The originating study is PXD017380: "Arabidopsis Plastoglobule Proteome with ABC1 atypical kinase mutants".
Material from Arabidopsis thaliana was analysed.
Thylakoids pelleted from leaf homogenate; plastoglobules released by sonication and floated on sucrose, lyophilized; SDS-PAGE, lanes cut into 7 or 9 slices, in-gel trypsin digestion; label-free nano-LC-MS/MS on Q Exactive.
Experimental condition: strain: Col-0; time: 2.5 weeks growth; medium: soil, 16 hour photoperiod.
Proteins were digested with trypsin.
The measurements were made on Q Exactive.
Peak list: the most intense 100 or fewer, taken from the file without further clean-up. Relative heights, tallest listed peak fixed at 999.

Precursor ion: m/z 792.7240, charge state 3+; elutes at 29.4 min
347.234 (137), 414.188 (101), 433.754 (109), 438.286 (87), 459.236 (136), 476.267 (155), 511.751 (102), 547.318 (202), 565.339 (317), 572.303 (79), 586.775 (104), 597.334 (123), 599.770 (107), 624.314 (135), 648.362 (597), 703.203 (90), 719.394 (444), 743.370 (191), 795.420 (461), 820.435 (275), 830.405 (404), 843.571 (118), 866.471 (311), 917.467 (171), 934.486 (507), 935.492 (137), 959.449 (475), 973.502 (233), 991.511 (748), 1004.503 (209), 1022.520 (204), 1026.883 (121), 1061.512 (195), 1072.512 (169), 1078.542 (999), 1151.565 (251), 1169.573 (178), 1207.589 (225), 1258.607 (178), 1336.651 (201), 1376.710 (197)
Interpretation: TPAPVVTEASSEESGNTATAESIK
P(correct): 0.99
Also possible: -
Calculated monoisotopic mass: 2375.1340 Da | Precursor mass error: +6.8 ppm | Explained intensity: 70% | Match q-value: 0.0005 | Order not shown by the fragments: T1-V6, T7-E8, S22-K24
Marked peaks:
- 347.234: y3 +SIK
- 476.267: y4 +E
- 547.318: y5 +A
- 648.362: y6 +T
- 719.394: y7 +A
- 820.435: y8 +T
- 934.486: y9 +N
- 991.511: y10 +G
- 1078.542: y11 +S
- 1207.589: y12 +E
- 1336.651: y13 +E
- 565.339: b6
- 795.420: b8 +TE
- 866.471: b9 +A
- 1169.573: b12 +SSE
- 459.236: y4-NH3
- 917.467: y9-NH3
- 973.502: y10-H2O
- 1061.512: y11-NH3
- 1022.520: b11-H2O
- 1151.565: b12-H2O
- 935.492: y9 M+1